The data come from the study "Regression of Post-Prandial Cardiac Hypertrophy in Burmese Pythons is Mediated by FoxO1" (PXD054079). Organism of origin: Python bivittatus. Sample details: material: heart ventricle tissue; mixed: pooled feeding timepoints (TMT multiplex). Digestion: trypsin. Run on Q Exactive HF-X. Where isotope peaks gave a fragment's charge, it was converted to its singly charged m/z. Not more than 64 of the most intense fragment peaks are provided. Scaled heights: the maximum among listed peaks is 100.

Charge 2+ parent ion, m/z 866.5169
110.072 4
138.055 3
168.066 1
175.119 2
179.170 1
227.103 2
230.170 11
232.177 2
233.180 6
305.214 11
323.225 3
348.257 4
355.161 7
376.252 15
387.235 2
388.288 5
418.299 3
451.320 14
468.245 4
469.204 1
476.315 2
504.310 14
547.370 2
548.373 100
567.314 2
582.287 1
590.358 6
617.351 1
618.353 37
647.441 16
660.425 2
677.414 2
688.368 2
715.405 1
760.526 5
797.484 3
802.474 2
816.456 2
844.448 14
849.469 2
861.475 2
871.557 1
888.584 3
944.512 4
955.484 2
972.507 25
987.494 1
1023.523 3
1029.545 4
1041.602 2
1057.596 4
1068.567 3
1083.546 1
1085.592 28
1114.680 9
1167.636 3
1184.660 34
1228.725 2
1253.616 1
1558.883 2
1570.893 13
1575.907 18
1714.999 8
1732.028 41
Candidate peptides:
1. [TMTpro]-AQNPEQIVPK[TMTpro] (secure)
Chemical formula: C65[13C]14H132N16[15N]4O22 | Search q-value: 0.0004 | Order not shown by the fragments: none
Peak labels: [(227.103, "int PE"), (305.214, "intact tag"), (348.257, "a1"), (355.161, "int PEQ"), (376.252, "b1"), (451.320, "y1"), (468.245, "int PEQI"), (469.204, "int QNPE"), (476.315, "a2"), (504.310, "b2"), (548.373, "y2"), (567.314, "int PEQIV"), (590.358, "a3"), (618.353, "b3"), (647.441, "y3"), (715.405, "b4"), (760.526, "y4"), (816.456, "a5"), (844.448, "b5"), (871.557, "y5-NH3"), (888.584, "y5"), (944.512, "a6"), (955.484, "b6-NH3"), (972.507, "b6"), (1057.596, "a7"), (1068.567, "b7-NH3"), (1085.592, "b7"), (1114.680, "y7"), (1167.636, "b8-NH3"), (1184.660, "b8"), (1228.725, "y8"), (1732.028, "p")]